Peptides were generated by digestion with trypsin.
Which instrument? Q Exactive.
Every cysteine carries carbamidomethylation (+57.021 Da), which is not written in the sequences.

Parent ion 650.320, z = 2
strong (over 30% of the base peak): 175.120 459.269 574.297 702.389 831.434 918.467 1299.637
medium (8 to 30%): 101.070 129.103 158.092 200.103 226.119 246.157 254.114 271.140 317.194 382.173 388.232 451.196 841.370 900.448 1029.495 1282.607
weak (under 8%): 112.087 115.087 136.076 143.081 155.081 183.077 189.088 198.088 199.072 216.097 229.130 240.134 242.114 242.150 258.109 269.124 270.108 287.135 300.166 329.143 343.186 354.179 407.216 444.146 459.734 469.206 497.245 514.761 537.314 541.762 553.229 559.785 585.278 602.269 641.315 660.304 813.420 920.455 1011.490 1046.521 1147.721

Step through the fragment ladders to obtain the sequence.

From precursor m/z 650.320 and charge 2+, the neutral mass comes to 1298.625 Da.

y series from the C-terminal end, starting value H2O + H+ (19.018):
y1 175.120: +156.102 = R
y2 246.157: +71.037 = A
y3 317.194: +71.037 = A
y4 388.232: +71.038 = A
y5 459.269: +71.037 = A
y6 574.297: +115.028 = D
y7 702.389: +128.092 = K
y8 831.434: +129.045 = E
y9 918.467: +87.033 = S
y10 1046.521: +128.054 = Q
From the end of the y ladder to the whole peptide (MH+): 253.11 = a gap that this step does not resolve

From a start of one proton (1.007), the b ions read from the N-terminal end:
b(n) 183.077: +182.070 = a gap that this step does not resolve
b(n) 254.114: +71.037 = A
b(n) 382.173: +128.059 = Q
b(n) 469.206: +87.033 = S
b(n) 841.370: +372.164 = possibly W + W

From these steps alone: {182.070}AQSEKDAAAAR.

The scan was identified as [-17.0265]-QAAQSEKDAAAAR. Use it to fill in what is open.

- [-17.0265]-QA: calculated 182.069, observed 182.070
The whole peptide comes to 1298.621 Da, against 1298.625 measured.

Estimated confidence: firm, 99%
What each peak is: 101.07 imm. Q, 112.09 imm. R-NH3, 115.09 AA-CO internal, 143.08 AA internal, 155.08 a2, 158.09 y1-NH3, 175.12 y1, 183.08 b2, 198.09 QS-H2O internal, 200.10 AQ internal, 216.10 QS internal, 226.12 a3, 229.13 y2-NH3, 246.16 y2, 254.11 b3, 258.11 DAA internal, 269.12 AQS-H2O internal, 271.14 AAQ internal, 287.14 AQS internal, 300.17 y3-NH3, 317.19 y3, 329.14 DAAA internal, 343.19 y7-NH3^2+, 354.18 a4, 382.17 b4, 388.23 y4, 407.22 y8-H2O^2+, 451.20 b5-H2O, 459.27 y5, 459.73 y9^2+, 469.21 b5, 514.76 y10-H2O^2+, 574.30 y6, 641.32 prec-H2O^2+, 702.39 y7, 813.42 y8-H2O, 831.43 y8, 841.37 b8, 900.45 y9-H2O, 918.47 y9, 1029.50 y10-NH3, 1046.52 y10, 1299.64 prec